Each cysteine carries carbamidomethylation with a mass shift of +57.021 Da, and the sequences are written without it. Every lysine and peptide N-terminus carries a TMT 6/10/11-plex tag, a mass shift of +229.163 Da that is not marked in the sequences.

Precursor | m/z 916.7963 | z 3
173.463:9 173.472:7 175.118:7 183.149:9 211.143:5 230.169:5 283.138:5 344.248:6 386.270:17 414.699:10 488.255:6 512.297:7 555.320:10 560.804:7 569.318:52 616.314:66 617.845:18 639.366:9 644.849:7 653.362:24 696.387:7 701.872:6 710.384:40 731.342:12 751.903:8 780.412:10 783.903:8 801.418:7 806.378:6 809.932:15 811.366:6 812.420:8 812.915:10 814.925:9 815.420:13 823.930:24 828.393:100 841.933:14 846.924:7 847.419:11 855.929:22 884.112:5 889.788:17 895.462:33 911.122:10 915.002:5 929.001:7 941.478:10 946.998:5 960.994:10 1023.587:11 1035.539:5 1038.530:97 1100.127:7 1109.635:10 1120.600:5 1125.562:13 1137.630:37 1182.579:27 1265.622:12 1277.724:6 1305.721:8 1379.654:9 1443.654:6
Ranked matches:
- RPGQQLNNPANM[+15.9949]GSPLPDGAGQQR [almost certain]
Mods: oxidation on M12 | Error: -2.0 ppm | Matched intensity: 78% | Bonds covered: 15 of 23 | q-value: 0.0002 | Protein match: LisH domain-containing protein (CTHT_0047260, G0S9V0) | Protein positions: 502-525 | Residues whose order the peaks leave open: P2-N7, G19-A20, G21-Q23
Fragment annotation: 175.12 is y1, 488.26 is y4, 616.31 is y6, 731.34 is y7, 828.39 is y8, 414.70 is y8^2, 941.48 is y9, 1038.53 is y10, 1125.56 is y11, 1182.58 is y12, 1443.65 is y14, 806.38 is y16^2, 386.27 is b1, 1023.59 is b7, 512.30 is b7^2, 1137.63 is b8, 569.32 is b8^2, 617.85 is b9^2, 1305.72 is b10, 653.36 is b10^2, 710.38 is b11^2, 783.90 is b12^2, 855.93 is b14^2, 960.99 is b16^2, 811.37 is y8-NH3, 1265.62 is y13-CH4SO, 1379.65 is y14-CH4SO, 1120.60 is b8-NH3, 560.80 is b8-NH3^2, 644.85 is b10-NH3^2, 701.87 is b11-NH3^2, 846.92 is b14-H2O^2, 847.42 is b14-NH3^2, 1109.64 is a8, 1277.72 is a10, 895.46 is prec-CH4SO^3, 911.12 is prec-NH3^3, 183.15 is internal PL-CO, 211.14 is internal PL, 283.14 is internal PGQ, 230.17 is intact tag

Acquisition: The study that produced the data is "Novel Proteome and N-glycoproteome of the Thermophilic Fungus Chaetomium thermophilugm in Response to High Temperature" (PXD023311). Species sampled: Thermochaetoides thermophila. Conditions of this sample: strain: CGMCC 3.17990; material: mycelium; medium: CCM medium; time: 3 days growth; temperature: 30, 50 and 55 °C mixed in one TMT set; fraction: 10. The enzyme used for digestion was trypsin. Mass spectrometer: Q Exactive Plus. Fragmentation method: HCD.